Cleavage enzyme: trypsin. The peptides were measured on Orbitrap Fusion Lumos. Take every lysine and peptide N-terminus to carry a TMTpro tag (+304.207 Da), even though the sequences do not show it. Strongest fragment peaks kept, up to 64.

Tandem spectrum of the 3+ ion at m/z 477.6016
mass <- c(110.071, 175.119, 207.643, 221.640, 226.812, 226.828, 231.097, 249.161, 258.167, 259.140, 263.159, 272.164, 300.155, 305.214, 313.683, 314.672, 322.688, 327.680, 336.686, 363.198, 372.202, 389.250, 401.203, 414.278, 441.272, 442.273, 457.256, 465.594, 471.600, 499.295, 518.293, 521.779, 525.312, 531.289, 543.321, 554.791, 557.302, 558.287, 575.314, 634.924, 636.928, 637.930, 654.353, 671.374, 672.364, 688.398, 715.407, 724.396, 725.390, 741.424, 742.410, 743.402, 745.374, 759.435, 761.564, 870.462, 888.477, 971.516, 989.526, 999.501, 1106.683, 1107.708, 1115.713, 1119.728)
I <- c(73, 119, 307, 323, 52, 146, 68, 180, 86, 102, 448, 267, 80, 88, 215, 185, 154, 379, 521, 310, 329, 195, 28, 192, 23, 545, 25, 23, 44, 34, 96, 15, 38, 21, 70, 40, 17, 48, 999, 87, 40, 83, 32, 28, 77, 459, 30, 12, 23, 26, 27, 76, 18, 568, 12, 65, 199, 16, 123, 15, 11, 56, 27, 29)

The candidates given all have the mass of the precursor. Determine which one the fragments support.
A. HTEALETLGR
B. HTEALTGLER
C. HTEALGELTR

Candidate C: HTEALGELTR. Match counts for b and y ions: 14 for A, 14 for B and 18 for C.

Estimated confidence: almost certain, 99%
Peak assignments: 110.07 is imm(H), 175.12 is y1, 221.64 is b1^2+, 231.10 is int TE, 259.14 is y2-NH3, 263.16 is b2-H2O^2+, 272.16 is b2^2+, 300.16 is int LGE, 305.21 is whole tag, 327.68 is b3-H2O^2+, 336.69 is b3^2+, 363.20 is b4-H2O^2+, 372.20 is b4^2+, 389.25 is y3, 401.20 is int GELT, 414.28 is a1, 442.27 is b1, 457.26 is b6^2+, 471.60 is parent-H2O^3+, 518.29 is y4, 521.78 is b7^2+, 525.31 is b2-H2O, 543.32 is b2, 557.30 is y5-H2O, 558.29 is y5-NH3, 575.31 is y5, 654.35 is b3-H2O, 671.37 is y6-NH3, 672.36 is b3, 688.40 is y6, 715.41 is a4, 725.39 is b4-H2O, 741.42 is y7-H2O, 742.41 is y7-NH3, 743.40 is b4, 759.44 is y7, 870.46 is y8-H2O, 888.48 is y8, 971.52 is y9-H2O, 989.53 is y9